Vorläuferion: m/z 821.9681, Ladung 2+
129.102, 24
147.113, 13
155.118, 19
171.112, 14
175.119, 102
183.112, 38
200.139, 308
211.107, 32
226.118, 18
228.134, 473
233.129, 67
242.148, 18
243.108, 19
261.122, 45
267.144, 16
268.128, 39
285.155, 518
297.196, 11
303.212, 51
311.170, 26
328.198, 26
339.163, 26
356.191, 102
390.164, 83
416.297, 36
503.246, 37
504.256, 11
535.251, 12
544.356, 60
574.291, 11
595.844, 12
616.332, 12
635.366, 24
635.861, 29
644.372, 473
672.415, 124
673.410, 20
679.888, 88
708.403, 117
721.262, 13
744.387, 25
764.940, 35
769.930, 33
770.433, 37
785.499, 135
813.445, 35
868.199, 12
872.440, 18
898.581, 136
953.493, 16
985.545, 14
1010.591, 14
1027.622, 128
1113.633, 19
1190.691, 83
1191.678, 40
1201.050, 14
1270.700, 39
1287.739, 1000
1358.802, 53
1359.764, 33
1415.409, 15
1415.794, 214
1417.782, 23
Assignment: NLGAPYELLQQIKR
Probability: 99%
Formula: C74H123N21O21
Intensity explained: 90%
Backbone bonds with an ion: 13 of 13
Source protein: Pyridoxal 5'-phosphate synthase subunit PdxS (pdxS, A0ABN3ZF65)
Residues: 188-201
Taxon: Bacillus atrophaeus
Fragment assignments: 175.119 y1 +R, 303.212 y2 +K, 416.297 y3 +I, 544.356 y4 +Q, 672.415 y5 +Q, 785.499 y6 +L, 898.581 y7 +L, 1027.622 y8 +E, 1190.691 y9 +Y, 595.844 y9^2, 1287.739 y10 +P, 644.372 y10^2, 679.888 y11^2 +A, 1415.794 y12 +G, 708.403 y12^2, 764.940 y13^2 +L, 228.134 b2 +NL, 285.155 b3 +G, 356.191 b4 +A, 1010.591 y8-NH3, 1270.700 y10-NH3, 635.366 y10-H2O^2, 635.861 y10-NH3^2, 211.107 b2-NH3, 267.144 b3-H2O, 268.128 b3-NH3, 339.163 b4-NH3, 200.139 a2, 328.198 a4, 813.445 p-NH3^2, 171.112 internal LG, 226.118 internal GAP, 233.129 internal PY-CO, 242.148 internal LQ, 261.122 internal PY, 390.164 internal PYE, 503.246 internal PYEL, 616.332 internal PYELL, 744.387 internal PYELLQ

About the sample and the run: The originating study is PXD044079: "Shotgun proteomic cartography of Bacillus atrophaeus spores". The sample is from Bacillus atrophaeus ATCC 9372. Sample details: strain: ATCC 9372; material: spores; extract: SDS-PAGE single band, trypsin digest. The digesting enzyme was trypsin. MS instrument: Q Exactive HF.